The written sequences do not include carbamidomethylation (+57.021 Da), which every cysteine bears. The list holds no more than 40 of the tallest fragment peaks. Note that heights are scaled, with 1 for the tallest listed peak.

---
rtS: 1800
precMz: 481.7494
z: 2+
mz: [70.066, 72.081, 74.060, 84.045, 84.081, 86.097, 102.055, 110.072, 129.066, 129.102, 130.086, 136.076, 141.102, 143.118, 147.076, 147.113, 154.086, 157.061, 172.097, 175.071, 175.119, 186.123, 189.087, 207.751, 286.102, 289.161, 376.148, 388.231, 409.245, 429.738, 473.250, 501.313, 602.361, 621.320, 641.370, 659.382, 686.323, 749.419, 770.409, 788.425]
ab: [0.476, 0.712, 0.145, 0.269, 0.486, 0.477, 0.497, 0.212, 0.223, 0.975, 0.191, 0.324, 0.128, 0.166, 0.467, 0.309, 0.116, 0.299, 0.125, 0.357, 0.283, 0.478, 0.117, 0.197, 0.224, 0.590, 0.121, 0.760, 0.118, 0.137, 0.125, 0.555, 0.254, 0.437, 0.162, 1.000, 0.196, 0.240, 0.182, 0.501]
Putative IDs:
* SSEGTIVGGR	0.99
Chemical formula: C38H67N13O16 | Monoisotopic mass: 961.4829 Da | Precursor error: +1.4 ppm | Matched intensity: 57% | Bond coverage: 7 of 9 | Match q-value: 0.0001 | Order taken from the database: none
Peak assignments: y(7) (659.382), y(4) (388.231), immonium V (72.081), y(3) (289.161), y(5) (501.313), y(8) (788.425), immonium E (102.055), immonium L/I (86.097), a(2) (147.076), b(2) (175.071), b(2)-18 (157.061), y(1) (175.119), immonium E-18 (84.045), y(6) (602.361), b(3)-18 (286.102), y(8)-18 (770.409), y(7)-18 (641.370), immonium T (74.060)

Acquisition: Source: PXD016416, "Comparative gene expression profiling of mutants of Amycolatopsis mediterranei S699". The material is from Amycolatopsis mediterranei S699. The sample: material: cells. Digestion enzyme: trypsin. For these measurements the instrument was Q Exactive.